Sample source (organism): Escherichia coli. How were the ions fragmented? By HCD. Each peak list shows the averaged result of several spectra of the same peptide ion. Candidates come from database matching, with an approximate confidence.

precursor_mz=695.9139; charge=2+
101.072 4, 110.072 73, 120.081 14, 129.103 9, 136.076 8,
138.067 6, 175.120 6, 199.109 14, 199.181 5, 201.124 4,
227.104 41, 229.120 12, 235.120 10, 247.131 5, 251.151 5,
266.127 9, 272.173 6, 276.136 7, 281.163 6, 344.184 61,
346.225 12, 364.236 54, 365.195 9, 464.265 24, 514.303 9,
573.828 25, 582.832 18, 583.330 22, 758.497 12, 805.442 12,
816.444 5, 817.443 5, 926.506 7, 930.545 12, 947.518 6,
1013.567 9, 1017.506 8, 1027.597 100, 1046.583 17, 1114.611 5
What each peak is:
1027.60 → y(9)
110.07 → imm H
364.24 → b(3)
573.83 → y(10)-H2O(2+)
583.33 → y(10)(2+) M+1
582.83 → y(10)(2+)
120.08 → imm F
758.50 → y(6)
229.12 → DI internal
930.55 → y(8)
346.23 → b(3)-H2O
235.12 → HP internal
514.30 → y(9)(2+)
175.12 → y(1)
272.17 → y(2)
199.18 → a(2)
251.15 → LH internal
201.12 → DI-CO internal
First choice: LLHPGDILFIPR
Estimated probability: 99%
Modified residues: none; Chemical formula: C67H107N17O15; Calculated mass: 1389.8133 Da; Intensity explained: 59%; Bond coverage: 6 of 11; Protein's organism: Escherichia coli